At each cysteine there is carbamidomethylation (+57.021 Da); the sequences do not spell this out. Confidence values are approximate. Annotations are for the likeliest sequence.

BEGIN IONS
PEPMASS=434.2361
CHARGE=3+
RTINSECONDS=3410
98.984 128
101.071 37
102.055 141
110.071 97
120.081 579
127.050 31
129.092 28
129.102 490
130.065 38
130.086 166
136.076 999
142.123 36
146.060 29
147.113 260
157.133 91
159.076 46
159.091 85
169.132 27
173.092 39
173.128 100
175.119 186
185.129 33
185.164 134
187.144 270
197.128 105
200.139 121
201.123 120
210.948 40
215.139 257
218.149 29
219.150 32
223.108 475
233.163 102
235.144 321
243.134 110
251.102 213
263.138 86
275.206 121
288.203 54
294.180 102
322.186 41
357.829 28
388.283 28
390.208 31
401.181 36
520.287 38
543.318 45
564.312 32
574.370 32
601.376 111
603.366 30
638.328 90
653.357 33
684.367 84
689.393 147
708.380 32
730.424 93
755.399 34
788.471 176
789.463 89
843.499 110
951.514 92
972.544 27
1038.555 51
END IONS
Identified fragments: {"147.113": "y1 +K", "275.206": "y2 +K", "388.283": "y3 +I", "574.370": "y4 +W", "689.393": "y5 +D", "788.471": "y6 +V", "951.514": "y7 +Y", "1038.555": "y8 +S", "263.138": "b2 +VY", "129.102": "y1-H2O", "130.086": "y1-NH3", "235.144": "a2", "401.181": "internal VDW", "136.076": "imm(Y)", "159.091": "imm(W)"}
Call: VYSYVDWIKK (0.99)
Mods: none | Calculated monoisotopic mass: 1299.6863 Da | Precursor mass error: +0.1 ppm | Matched intensity: 39% | Cleavages seen: 8 of 9 | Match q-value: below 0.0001

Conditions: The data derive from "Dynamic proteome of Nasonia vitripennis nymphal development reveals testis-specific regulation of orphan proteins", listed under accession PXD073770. The sample is from Nasonia vitripennis. The digesting enzyme was trypsin. Spectra were acquired on Q Exactive HF.